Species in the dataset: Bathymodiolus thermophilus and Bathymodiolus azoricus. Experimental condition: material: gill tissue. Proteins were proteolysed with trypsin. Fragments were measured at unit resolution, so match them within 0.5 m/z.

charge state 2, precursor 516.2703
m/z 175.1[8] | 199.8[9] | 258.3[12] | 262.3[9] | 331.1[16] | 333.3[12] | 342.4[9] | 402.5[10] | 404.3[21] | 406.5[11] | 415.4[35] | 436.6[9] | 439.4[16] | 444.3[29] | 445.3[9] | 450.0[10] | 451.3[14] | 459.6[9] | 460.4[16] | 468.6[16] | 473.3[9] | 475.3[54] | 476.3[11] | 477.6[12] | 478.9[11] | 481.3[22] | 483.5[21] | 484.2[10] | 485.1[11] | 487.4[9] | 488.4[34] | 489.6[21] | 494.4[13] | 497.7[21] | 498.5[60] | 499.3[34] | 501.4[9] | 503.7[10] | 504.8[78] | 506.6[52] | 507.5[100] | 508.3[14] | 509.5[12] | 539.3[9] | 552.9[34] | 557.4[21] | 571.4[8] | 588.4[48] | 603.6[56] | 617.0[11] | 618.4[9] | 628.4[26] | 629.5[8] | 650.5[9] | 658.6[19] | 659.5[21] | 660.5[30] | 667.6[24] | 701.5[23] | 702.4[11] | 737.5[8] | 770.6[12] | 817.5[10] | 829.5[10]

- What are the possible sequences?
  SDQLIAAADK
Conf.: 99%

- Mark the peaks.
  a2 175.1; y2 262.3; b3 331.1; y3 333.3; y4 404.3; y8^2 415.4; b4 444.3; b4 isotope 445.3; y5 475.3; y5 isotope 476.3; precursor-H2O^2 507.5; b5 557.4; y6-NH3 571.4; y6 588.4; b6 628.4; b6 isotope 629.5; y7 701.5; y7 isotope 702.4; b8 770.6; y8 829.5

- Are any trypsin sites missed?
  No, none.

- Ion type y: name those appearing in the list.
  y2, y3, y4, y5, y6, y7 and y8.